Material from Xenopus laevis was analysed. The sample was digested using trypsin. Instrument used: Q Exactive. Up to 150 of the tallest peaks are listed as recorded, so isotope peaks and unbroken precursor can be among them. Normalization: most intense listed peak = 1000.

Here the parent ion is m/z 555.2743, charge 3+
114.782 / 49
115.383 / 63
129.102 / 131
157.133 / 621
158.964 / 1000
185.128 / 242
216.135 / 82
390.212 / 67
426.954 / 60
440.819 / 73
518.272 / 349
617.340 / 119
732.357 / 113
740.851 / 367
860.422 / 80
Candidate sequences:
1. ALSKQEM(+15.99)QDVQNTR, 90%
Mods: oxidation on M7 | Formula: C66H114N22O26S | Monoisotopic mass: 1662.7995 Da | Error: +0.9 ppm | Explained intensity: 49% | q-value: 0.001
Fragment assignments: 157.133 = a2, 185.128 = b2, 216.135 = internal SK, 390.212 = y3, 518.272 = y4, 617.340 = y5, 732.357 = y6, 860.422 = y7